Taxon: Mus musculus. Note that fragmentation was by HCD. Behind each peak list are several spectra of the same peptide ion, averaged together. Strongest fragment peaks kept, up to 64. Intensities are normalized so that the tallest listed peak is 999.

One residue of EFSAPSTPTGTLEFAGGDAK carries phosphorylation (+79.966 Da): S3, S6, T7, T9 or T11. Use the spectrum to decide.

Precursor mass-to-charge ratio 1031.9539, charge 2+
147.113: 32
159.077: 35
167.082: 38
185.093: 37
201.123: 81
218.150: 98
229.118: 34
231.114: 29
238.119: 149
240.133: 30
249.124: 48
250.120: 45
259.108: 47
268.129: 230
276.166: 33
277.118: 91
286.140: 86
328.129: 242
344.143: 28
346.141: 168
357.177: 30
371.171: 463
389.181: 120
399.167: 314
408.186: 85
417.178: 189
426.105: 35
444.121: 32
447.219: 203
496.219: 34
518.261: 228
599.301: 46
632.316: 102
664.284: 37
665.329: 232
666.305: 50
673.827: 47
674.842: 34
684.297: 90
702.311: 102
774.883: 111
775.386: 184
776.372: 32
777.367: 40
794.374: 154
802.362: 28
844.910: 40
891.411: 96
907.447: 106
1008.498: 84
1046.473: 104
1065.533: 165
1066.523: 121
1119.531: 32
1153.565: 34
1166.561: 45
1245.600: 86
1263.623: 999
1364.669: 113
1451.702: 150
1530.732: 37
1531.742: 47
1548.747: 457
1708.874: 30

Compatible with y16 2+ at 774.883, y15 at 1451.702 and y16 at 1548.747: S3. Not compatible: S6. Placement on S3 fits y14 at 1364.669, y15 at 1451.702 and y16 at 1548.747; placement on T7 does not. Supporting ion data: y13 at 1263.623, y15 at 1451.702 and y16 at 1548.747. Fit: S3, not T9. EFS[Phospho]APSTPTGTLEFAGGDAK, modified at S3.

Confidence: very high, 99%
What each peak is: y1 = 147.113; TG internal = 159.077; PS-H2O internal = 167.082; PS internal = 185.093; y2-NH3 = 201.123; y2 = 218.150; a2 = 249.124; b2-H2O = 259.108; PST-H2O internal = 268.129; b2 = 277.118; PST internal = 286.140; b3-H3PO4 = 346.141; APST internal = 357.177; b4-H3PO4 = 417.178; b3-H2O = 426.105; b3 = 444.121; y5 = 447.219; y6 = 518.261; PTGTLE internal = 599.301; y13 2+ = 632.316; y7 = 665.329; y14-H2O 2+ = 673.827; b7-H3PO4 = 702.311; y16 2+ = 774.883; y16 2+ iso1 = 775.386; y8 = 794.374; y18-H3PO4 2+ = 844.910; y9 = 907.447; y10 = 1008.498; y11 = 1065.533; y11 iso1 = 1066.523; y12 = 1166.561; y13-H2O = 1245.600; y13 = 1263.623; y14 = 1364.669; y15 = 1451.702; y16-H2O = 1530.732; y16-NH3 = 1531.742; y16 = 1548.747